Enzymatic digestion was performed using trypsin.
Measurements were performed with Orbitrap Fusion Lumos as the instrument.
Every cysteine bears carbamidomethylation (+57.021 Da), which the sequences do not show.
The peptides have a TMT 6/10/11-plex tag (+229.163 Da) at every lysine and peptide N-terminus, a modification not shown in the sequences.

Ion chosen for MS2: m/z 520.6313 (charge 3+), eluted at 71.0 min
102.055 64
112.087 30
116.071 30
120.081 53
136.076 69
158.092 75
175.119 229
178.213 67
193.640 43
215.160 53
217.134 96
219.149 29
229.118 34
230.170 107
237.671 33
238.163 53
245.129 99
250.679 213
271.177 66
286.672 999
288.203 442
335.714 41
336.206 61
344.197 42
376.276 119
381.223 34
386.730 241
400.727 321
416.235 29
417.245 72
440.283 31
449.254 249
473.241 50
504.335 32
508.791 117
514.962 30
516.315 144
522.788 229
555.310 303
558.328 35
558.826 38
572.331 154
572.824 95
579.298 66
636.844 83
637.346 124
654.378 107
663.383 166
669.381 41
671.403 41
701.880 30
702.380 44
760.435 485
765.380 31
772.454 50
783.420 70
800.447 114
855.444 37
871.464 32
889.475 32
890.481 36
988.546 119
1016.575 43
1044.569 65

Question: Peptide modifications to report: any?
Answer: Negative.

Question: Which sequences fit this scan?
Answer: RADVEPFVELR
Confidence: very strong

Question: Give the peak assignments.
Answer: 175.119 y1; 288.203 y2; 417.245 y3; 516.315 y4; 663.383 y5; 760.435 y6; 889.475 y7; 988.546 y8; 193.640 b1^2; 572.331 b3; 286.672 b3^2; 671.403 b4; 336.206 b4^2; 800.447 b5; 400.727 b5^2; 449.254 b6^2; 1044.569 b7; 522.788 b7^2; 636.844 b9^2; 158.092 y1-NH3; 271.177 y2-NH3; 871.464 y7-H2O; 579.298 y10-NH3^2; 440.283 b2-NH3; 555.310 b3-NH3; 654.378 b4-NH3; 783.420 b5-NH3; 772.454 a5; 1016.575 a7; 217.134 internal PF-CO; 229.118 internal VE; 245.129 internal PF; 344.197 internal PFV; 473.241 internal VEPF; 102.055 imm(E); 112.087 imm(R-NH3); 120.081 imm(F); 230.170 cleaved tag; 637.346 b9^2 isotope; 890.481 y7 isotope

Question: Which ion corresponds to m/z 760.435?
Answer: m/z 760.435 is identified as y6, representing the last 6 residues (PFVELR), charge 1+.

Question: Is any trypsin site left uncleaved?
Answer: 1 missed, following R1.